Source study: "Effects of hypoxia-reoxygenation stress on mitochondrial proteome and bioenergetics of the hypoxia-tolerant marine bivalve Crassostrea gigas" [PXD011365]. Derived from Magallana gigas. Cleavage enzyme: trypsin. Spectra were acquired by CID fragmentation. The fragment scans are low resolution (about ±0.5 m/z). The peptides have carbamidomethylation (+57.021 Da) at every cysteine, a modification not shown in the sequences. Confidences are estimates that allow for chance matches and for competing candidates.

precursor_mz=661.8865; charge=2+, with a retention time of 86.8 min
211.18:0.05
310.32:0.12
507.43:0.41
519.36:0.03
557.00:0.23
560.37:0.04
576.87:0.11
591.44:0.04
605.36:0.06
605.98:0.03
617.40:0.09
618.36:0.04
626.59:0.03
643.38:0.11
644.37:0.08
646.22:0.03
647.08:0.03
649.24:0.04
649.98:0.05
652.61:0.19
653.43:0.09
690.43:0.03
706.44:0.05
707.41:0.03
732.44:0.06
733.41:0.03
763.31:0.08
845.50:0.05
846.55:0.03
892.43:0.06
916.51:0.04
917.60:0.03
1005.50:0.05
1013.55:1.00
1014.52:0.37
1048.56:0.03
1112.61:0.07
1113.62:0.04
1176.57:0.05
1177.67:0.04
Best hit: LPVPALDQTLQK
Probability correct: 0.99
Other candidates: none in contention
Precursor mass error: -1.6 ppm
Intensity explained: 77%
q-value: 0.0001
Assigned peaks: 211.18: b2+ | 310.32: b3+ | 507.43: y9++ | 557.00: y10++ | 591.44: b6+ | 605.36: y11++ | 617.40: y5+ | 618.36: y5+ isotope | 652.61: precursor-H2O++ | 706.44: b7+ | 707.41: b7+ isotope | 732.44: y6+ | 733.41: y6+ isotope | 845.50: y7+ | 846.55: y7+ isotope | 916.51: y8+ | 1013.55: y9+ | 1014.52: y9+ isotope | 1048.56: b10+ | 1112.61: y10+ | 1113.62: y10+ isotope | 1176.57: b11+ | 1177.67: b11+ isotope